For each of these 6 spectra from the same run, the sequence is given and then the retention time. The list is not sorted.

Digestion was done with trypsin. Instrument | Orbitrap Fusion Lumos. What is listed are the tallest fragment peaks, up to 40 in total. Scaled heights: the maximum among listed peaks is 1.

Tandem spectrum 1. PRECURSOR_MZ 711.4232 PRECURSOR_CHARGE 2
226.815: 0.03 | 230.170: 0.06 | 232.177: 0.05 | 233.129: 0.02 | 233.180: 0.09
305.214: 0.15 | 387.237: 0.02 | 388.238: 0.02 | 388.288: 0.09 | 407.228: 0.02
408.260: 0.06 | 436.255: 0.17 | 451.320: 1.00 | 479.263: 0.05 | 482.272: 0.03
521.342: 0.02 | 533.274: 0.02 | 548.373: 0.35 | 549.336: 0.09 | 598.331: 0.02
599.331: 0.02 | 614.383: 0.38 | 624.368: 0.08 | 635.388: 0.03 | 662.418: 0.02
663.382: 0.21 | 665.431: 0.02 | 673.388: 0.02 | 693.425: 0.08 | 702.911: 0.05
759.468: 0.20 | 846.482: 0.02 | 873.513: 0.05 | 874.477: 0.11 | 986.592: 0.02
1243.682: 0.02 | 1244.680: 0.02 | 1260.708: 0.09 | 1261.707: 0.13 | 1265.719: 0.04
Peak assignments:
* 451.320 = y1+ +K[+304.2071]
* 548.373 = y2+ +P
* 662.418 = y3+ +N
* 759.468 = y4+ +P
* 873.513 = y5+ +N
* 986.592 = y6+ +I
* 436.255 = b1+ +[+304.2071]-M
* 549.336 = b2+ +I
* 663.382 = b3+ +N
* 874.477 = b5+ +PN
* 408.260 = a1+
* 521.342 = a2+
* 635.388 = a3+
* 846.482 = a5+
* 702.911 = precursor-NH3++
* 305.214 = intact tag
Best candidate: [+304.2071]-MINPNPK[+304.2071]
Assignment confidence: 99%
Close rivals: none found
Eluted at 52.8 min

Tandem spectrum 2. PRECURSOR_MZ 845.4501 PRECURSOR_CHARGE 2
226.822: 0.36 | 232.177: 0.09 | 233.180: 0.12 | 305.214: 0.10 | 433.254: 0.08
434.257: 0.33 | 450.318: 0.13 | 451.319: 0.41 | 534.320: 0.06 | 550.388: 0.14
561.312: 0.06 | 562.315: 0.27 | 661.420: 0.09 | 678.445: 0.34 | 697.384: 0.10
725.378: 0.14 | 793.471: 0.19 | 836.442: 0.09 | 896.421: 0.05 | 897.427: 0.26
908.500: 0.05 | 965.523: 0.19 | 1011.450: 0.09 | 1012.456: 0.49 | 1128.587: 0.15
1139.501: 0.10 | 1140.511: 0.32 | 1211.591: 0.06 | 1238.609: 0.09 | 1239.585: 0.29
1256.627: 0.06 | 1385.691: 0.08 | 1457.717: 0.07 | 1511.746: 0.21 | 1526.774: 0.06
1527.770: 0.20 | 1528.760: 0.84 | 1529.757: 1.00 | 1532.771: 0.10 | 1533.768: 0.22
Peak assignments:
* 451.319 = y1+ +K[+304.2071]
* 550.388 = y2+ +V
* 678.445 = y3+ +Q
* 793.471 = y4+ +D
* 908.500 = y5+ +D
* 965.523 = y6+ +G
* 1128.587 = y7+ +Y
* 434.257 = b1+ +[+304.2071]-E
* 562.315 = b2+ +Q
* 725.378 = b3+ +Y
* 897.427 = b5+ +GD
* 1012.456 = b6+ +D
* 1140.511 = b7+ +Q
* 1239.585 = b8+ +V
* 661.420 = y3-NH3+
* 534.320 = a2+
* 697.384 = a3+
* 1211.591 = a8+
* 836.442 = precursor-H2O++
* 305.214 = intact tag
Best candidate: [+304.2071]-EQYGDDQVK[+304.2071]
Assignment confidence: 99%
Close rivals: none found
Eluted at 42.8 min

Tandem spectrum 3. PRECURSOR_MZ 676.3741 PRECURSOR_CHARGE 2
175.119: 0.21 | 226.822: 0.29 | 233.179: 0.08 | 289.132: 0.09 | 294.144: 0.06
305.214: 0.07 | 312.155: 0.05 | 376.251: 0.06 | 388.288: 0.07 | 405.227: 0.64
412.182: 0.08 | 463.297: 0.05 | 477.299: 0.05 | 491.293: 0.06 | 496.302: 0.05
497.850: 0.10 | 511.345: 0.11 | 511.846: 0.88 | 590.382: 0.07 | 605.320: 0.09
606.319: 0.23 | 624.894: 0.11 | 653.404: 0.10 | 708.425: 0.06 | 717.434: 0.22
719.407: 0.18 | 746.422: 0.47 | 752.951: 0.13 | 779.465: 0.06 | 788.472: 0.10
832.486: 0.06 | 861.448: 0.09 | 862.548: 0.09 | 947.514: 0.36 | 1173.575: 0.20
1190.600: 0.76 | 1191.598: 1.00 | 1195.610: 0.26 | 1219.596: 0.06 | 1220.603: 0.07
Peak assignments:
* 175.119 = y1+ +R
* 405.227 = y3+ +VM
* 746.422 = y6+ +LLD
* 861.448 = y7+ +D
* 491.293 = b1+ +[+304.2071]-W
* 606.319 = b2+ +D
* 719.407 = b3+ +L
* 832.486 = b4+ +L
* 947.514 = b5+ +D
* 289.132 = y2-NH3+
* 463.297 = a1+
* 305.214 = intact tag
Best candidate: [+304.2071]-WDLLDVMR
Assignment confidence: 99%
Close rivals: none found
Eluted at 88.7 min

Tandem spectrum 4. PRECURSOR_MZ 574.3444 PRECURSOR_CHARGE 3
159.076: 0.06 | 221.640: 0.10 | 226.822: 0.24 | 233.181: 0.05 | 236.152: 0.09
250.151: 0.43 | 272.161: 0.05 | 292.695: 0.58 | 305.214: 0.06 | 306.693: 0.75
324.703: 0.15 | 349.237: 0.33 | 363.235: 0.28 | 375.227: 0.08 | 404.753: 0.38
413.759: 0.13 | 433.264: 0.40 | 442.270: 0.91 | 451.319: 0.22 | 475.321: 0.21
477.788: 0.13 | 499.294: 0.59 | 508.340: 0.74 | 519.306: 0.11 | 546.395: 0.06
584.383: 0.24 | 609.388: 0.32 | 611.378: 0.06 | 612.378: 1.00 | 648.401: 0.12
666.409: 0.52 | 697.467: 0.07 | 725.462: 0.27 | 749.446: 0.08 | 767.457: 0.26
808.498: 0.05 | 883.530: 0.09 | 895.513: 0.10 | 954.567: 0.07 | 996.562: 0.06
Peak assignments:
* 451.319 = y1+ +K[+304.2071]
* 508.340 = y2+ +G
* 609.388 = y3+ +T
* 666.409 = y4+ +G
* 767.457 = y5+ +T
* 895.513 = y7+ +GA
* 996.562 = y8+ +T
* 442.270 = b1+ +[+304.2071]-H
* 221.640 = b1++
* 499.294 = b2+ +G
* 250.151 = b2++
* 612.378 = b3+ +L
* 306.693 = b3++
* 725.462 = b4+ +I
* 363.235 = b4++
* 413.759 = b5++ +T
* 883.530 = b6+ +G
* 954.567 = b7+ +A
* 477.788 = b7++
* 648.401 = y4-H2O+
* 324.703 = y4-H2O++
* 749.446 = y5-H2O+
* 375.227 = y5-H2O++
* 808.498 = b5-H2O+
* 404.753 = b5-H2O++
* 433.264 = b6-H2O++
* 519.306 = b8-H2O++
* 584.383 = a3+
* 697.467 = a4+
* 159.076 = internal TG
* 272.161 = internal ITG
* 305.214 = intact tag
Best candidate: [+304.2071]-HGLITGATGTGK[+304.2071]
Assignment confidence: 99%
Close rivals: none found
Eluted at 47.0 min

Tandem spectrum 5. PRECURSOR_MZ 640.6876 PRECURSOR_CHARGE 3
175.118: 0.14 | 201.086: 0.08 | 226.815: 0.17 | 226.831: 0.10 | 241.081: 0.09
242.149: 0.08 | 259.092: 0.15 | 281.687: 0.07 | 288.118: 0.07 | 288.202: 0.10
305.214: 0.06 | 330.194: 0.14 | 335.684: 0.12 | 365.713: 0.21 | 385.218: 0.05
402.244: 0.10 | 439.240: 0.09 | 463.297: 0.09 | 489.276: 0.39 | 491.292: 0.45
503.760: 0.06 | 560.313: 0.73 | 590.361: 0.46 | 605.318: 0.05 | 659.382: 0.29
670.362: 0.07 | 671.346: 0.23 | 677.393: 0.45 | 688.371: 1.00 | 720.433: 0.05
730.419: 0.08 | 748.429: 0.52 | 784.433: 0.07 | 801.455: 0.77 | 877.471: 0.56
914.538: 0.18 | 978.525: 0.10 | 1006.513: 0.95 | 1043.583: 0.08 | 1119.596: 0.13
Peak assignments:
* 175.118 = y1+ +R
* 288.202 = y2+ +L
* 402.244 = y3+ +N
* 489.276 = y4+ +S
* 560.313 = y5+ +A
* 688.371 = y6+ +Q
* 801.455 = y7+ +L
* 914.538 = y8+ +I
* 1043.583 = y9+ +E
* 491.292 = b1+ +[+304.2071]-W
* 590.361 = b2+ +V
* 677.393 = b3+ +S
* 748.429 = b4+ +A
* 877.471 = b5+ +E
* 1006.513 = b6+ +E
* 1119.596 = b7+ +I
* 385.218 = y3-NH3+
* 670.362 = y6-H2O+
* 671.346 = y6-NH3+
* 335.684 = y6-H2O++
* 784.433 = y7-NH3+
* 659.382 = b3-H2O+
* 730.419 = b4-H2O+
* 463.297 = a1+
* 720.433 = a4+
* 201.086 = internal AE
* 241.081 = internal EE-H2O
* 242.149 = internal LQ
* 259.092 = internal EE
* 288.118 = internal SAE
* 305.214 = intact tag
Best candidate: [+304.2071]-WVSAEEILQASNLR
Assignment confidence: 99%
Close rivals: none found
Eluted at 86.7 min

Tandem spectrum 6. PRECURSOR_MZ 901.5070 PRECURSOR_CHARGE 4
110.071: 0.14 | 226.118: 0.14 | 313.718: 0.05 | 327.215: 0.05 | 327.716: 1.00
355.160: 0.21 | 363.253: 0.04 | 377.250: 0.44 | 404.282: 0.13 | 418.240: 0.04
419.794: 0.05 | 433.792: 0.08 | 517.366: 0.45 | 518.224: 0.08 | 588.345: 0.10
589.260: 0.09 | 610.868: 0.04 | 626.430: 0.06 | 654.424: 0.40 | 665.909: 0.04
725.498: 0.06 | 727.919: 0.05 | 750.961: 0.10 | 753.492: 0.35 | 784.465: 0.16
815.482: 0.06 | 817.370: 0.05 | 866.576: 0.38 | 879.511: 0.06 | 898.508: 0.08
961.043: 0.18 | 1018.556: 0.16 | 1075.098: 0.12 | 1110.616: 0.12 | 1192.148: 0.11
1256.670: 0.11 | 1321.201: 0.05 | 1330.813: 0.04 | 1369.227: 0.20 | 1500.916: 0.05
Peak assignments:
* 418.240 = y4+
* 588.345 = y6+ +GL
* 784.465 = y8+ +PV
* 898.508 = y9+ +N
* 1330.813 = y10+ +K[+304.2071]
* 665.909 = y10++
* 1500.916 = y12+ +GI
* 750.961 = y12++
* 815.482 = y13++ +E
* 879.511 = y14++ +Q
* 961.043 = y15++ +Y
* 1018.556 = y16++ +D
* 1075.098 = y17++ +I
* 1110.616 = y18++ +A
* 1192.148 = y19++ +Y
* 1256.670 = y20++ +E
* 1369.227 = y22++ +PQ
* 404.282 = b1+ +[+304.2071]-V
* 517.366 = b2+ +L
* 654.424 = b3+ +H
* 327.716 = b3++
* 753.492 = b4+ +V
* 377.250 = b4++
* 866.576 = b5+ +I
* 433.792 = b5++
* 610.868 = b8++ +PQE
* 727.919 = b10++ +YA
* 626.430 = a3+
* 725.498 = a4+
* 226.118 = internal PQ
* 355.160 = internal PQE
* 518.224 = internal PQEY
* 589.260 = internal PQEYA
* 110.071 = H immonium
Best candidate: [+304.2071]-VLHVIPQEYAIDYQEGIK[+304.2071]NPVGLSGVR
Assignment confidence: 99%
Close rivals: none found
Eluted at 81.7 min